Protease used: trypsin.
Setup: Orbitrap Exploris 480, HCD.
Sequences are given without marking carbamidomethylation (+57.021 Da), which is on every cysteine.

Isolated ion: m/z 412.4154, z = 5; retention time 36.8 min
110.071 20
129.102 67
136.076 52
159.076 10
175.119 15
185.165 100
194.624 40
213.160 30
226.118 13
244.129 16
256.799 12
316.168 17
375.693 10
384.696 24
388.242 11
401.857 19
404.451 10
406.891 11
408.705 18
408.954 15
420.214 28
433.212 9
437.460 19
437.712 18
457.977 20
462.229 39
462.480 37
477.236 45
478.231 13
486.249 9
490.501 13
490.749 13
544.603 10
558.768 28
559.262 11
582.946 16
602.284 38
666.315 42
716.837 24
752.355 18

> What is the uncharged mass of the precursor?
Taking the proton mass 1.00728 off the m/z and then multiplying by 5 gives 2057.041 Da.

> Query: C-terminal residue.
R, arginine.

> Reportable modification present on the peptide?
Yes, as follows: deamidation on N17.

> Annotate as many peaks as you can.
175.119 → y1
388.242 → y3
194.624 → y3²⁺
316.168 → y6²⁺
384.696 → y7²⁺
256.799 → y7³⁺
420.214 → y8²⁺
477.236 → y9²⁺
558.768 → y10²⁺
602.284 → y11²⁺
401.857 → y11³⁺
666.315 → y13²⁺
716.837 → y14²⁺
478.231 → y14³⁺
752.355 → y15²⁺
544.603 → y16³⁺
582.946 → y17³⁺
213.160 → b2
185.165 → a2
159.076 → int. TG
244.129 → int. DK
110.071 → imm. H
136.076 → imm. Y

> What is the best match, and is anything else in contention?
VLVDKATGASYNAHGAN[Deamidated]GRR - 99%

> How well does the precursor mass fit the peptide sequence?
The calculated value is m/z 412.4153, and the resulting error is +0.2 ppm.

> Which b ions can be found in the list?
b2.

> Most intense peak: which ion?
You are looking at a2 at m/z 185.165, which corresponds to the first 2 residues (VL), charge 1+, minus CO.

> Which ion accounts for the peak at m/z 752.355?
Peak m/z 752.355 -> y15²⁺: the last 15 residues (ATGASYNAHGANGRR), charge 2+.